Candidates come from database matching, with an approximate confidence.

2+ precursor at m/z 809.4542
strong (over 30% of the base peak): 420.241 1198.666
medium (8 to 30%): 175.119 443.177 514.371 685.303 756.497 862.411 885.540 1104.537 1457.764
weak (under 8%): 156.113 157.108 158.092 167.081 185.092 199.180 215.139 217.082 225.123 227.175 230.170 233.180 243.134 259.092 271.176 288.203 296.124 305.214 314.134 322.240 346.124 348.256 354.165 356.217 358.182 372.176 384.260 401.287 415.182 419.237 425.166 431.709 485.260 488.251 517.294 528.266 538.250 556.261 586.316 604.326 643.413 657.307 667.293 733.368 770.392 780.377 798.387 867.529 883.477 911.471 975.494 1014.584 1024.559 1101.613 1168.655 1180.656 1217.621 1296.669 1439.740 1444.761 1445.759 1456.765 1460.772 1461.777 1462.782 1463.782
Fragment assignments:
y1-H2O: 157.108
y1-NH3: 158.092
int. PS-H2O: 167.081
y1: 175.119
int. PS: 185.092
int. IL-CO: 199.180
int. EI-CO: 215.139
int. SE: 217.082
int. EI-H2O: 225.123
int. IL: 227.175
int. EI: 243.134
int. EE: 259.092
y2-NH3: 271.176
y2: 288.203
int. PSE-H2O: 296.124
whole tag: 305.214
int. PSE: 314.134
int. SEE: 346.124
int. EEI-H2O: 354.165
int. IEI: 356.217
int. EEI: 372.176
y3-NH3: 384.260
y3: 401.287
b1: 420.241
int. PSEE: 443.177
int. EIEI: 485.260
y4: 514.371
b2: 517.294
int. PSEEI: 556.261
b3-H2O: 586.316
b3: 604.326
y5: 643.413
int. PSEEIE: 685.303
b4: 733.368
y6: 756.497
b5: 862.411
y7-H2O: 867.529
y7: 885.540
b6: 975.494
y8: 1014.584
y9: 1101.613
b7: 1104.537
y10-H2O: 1180.656
y10: 1198.666
b8: 1217.621
Suggested sequence: (tmtpro)-DPSEEIEILLR [very high]
PTMs: a TMTpro tag on the N-terminus; Calculated mass: 1616.8946 Da; Precursor mass error: -0.5 ppm; Backbone bonds with an ion: 10 of 10; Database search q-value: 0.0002; Neutral mass: 1616.894 Da; Residues whose order the peaks leave open: none

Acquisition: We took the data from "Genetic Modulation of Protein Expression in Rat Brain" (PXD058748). Sample organism: Rattus norvegicus. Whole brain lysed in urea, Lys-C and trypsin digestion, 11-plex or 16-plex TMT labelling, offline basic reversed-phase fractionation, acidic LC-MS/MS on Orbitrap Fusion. Sample details: material: whole brain. The proteins were cleaved with trypsin. Fragment spectra were generated by HCD and measured on Orbitrap Fusion.